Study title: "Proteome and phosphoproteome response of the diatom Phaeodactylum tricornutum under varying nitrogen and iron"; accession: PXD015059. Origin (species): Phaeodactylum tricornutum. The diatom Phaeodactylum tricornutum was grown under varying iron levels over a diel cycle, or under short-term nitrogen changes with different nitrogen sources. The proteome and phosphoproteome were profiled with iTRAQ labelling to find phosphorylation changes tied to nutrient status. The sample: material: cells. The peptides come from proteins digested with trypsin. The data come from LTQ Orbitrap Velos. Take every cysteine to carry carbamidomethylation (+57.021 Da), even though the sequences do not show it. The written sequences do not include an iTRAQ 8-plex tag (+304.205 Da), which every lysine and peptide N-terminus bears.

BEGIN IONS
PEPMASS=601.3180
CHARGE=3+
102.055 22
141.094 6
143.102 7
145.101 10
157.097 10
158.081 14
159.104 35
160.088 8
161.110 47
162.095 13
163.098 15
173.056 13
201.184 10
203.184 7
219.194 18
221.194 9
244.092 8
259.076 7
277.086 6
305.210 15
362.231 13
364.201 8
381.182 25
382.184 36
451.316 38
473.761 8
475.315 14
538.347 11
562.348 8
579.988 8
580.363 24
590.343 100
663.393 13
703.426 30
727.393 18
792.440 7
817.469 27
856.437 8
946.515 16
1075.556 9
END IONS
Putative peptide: GLDINEEM[+15.9949]EK
Confidence: 0.99
Elemental formula: C62[13C]14H128N18[15N]2O27S | Theoretical neutral mass: 1800.9389 Da | Precursor mass error: -3.7 ppm | Share of listed intensity explained: 57% | Cleavages seen: 9 of 9 | Protein's organism: Phaeodactylum tricornutum | Observed mass: 1800.932 Da | Residues whose order the peaks leave open: none
Fragment annotation: Imm-E at 102.055, int NE at 244.092, int EM[+15.9949]-H2O at 259.076, int EM[+15.9949] at 277.086, whole tag at 305.210, b1 at 362.231, y3++ at 364.201, y1 at 451.316, b2 at 475.315, a3 at 562.348, precursor-CH4SO+++ at 579.988, y2 at 580.363, b3 at 590.343, y3-CH4SO at 663.393, b4 at 703.426, y3 at 727.393, y4-CH4SO at 792.440, b5 at 817.469, y4 at 856.437, b6 at 946.515, b7 at 1075.556